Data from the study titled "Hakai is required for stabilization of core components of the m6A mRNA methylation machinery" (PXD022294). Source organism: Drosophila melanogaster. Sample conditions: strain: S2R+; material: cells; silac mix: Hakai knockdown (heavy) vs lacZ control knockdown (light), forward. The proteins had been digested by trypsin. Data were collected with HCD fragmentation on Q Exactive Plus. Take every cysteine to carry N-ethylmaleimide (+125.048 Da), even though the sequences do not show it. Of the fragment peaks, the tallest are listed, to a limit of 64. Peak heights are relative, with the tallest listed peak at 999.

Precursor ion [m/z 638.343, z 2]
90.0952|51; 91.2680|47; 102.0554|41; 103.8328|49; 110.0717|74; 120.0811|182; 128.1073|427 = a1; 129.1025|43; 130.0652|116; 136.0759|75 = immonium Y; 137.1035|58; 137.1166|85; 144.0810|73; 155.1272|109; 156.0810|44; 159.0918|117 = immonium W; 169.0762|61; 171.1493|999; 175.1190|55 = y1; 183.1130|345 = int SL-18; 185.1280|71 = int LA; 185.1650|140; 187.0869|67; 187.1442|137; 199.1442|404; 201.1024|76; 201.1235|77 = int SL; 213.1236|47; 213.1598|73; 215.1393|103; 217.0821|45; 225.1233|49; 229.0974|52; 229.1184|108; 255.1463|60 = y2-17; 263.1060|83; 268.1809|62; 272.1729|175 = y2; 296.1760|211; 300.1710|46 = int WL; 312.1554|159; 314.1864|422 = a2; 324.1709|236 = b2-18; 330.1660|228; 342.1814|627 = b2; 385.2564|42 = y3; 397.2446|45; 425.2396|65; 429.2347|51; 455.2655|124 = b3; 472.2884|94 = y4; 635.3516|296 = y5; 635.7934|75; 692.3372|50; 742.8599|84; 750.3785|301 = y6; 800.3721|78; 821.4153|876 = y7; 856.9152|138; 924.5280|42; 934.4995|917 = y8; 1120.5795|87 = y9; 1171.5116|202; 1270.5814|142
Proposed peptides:
1) [+42.0106]-LWLADYSLPR [80%]